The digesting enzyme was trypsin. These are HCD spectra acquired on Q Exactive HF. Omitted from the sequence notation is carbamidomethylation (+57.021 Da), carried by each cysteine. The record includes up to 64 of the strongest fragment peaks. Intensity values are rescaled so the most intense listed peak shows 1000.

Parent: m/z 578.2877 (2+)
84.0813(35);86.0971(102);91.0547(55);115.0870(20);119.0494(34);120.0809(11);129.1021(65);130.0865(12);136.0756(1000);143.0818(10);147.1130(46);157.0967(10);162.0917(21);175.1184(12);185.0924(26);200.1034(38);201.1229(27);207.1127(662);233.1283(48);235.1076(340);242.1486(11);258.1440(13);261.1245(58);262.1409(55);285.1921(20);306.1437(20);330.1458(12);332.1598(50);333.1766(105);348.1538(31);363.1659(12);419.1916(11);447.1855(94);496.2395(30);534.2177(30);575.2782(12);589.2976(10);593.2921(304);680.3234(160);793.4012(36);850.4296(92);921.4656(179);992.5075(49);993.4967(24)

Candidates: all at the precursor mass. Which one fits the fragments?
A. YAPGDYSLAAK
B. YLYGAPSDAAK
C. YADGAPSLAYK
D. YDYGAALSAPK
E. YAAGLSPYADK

Answer: E

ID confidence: 99%
Fragment annotation:
- 136.0756: imm Y
- 207.1127: a2+
- 235.1076: b2+
- 593.2921: y5+
- 921.4656: y9+
- 680.3234: y6+
- 333.1766: y3+
- 86.0971: imm L/I
- 447.1855: PYAD internal
- 850.4296: y8+
- 129.1021: y1-H2O+
- 261.1245: PY internal
- 262.1409: y2+
- 332.1598: PYA internal
- 992.5075: y10+
- 233.1283: PY-CO internal
- 147.1130: y1+
- 200.1034: AAG internal
- 793.4012: y7+
- 84.0813: imm K-NH3
- 348.1538: SPY internal
- 496.2395: y4+
- 201.1229: LS internal
- 185.0924: SP internal
- 306.1437: b3+
- 115.0870: AA-CO internal
- 258.1440: GLS internal
- 330.1458: SPY-H2O internal
- 363.1659: b4+
- 130.0865: y1-NH3+
- 575.2782: y5-H2O+
- 419.1916: SPYA internal
- 242.1486: AGL internal
- 143.0818: AA internal
- 157.0967: SP-CO internal